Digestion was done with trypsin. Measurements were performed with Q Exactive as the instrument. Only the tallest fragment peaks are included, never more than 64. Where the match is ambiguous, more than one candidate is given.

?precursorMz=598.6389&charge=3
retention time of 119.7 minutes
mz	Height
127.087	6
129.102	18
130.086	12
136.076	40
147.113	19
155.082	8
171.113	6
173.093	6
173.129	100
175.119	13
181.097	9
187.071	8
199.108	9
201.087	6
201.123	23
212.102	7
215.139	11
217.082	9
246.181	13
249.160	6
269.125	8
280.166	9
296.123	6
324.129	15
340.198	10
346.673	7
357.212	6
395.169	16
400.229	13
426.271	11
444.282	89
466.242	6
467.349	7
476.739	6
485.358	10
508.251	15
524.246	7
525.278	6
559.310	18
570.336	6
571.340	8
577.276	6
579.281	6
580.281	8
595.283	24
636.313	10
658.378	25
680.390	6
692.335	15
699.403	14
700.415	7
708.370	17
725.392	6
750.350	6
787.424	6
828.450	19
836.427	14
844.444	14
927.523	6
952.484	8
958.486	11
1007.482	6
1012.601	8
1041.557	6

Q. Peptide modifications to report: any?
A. Modifications to report: none.

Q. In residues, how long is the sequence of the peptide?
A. 17 residues long.

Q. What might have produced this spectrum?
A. {"SLGEHALQNGEVDPTVK": "high"}

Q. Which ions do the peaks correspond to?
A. 129.102 y1-H2O, 130.086 y1-NH3, 147.113 y1, 171.113 int(LG), 173.129 a2, 181.097 int(PT-H2O), 187.071 int(GE), 199.108 int(PT), 201.123 b2, 246.181 y2, 324.129 int(GEH), 395.169 int(GEHA), 426.271 y4-H2O, 444.282 y4, 524.246 b5, 559.310 y5, 577.276 b6-H2O, 595.283 b6, 658.378 y6, 708.370 b7, 787.424 y7, 836.427 b8, 844.444 y8, 958.486 y9, 1007.482 b10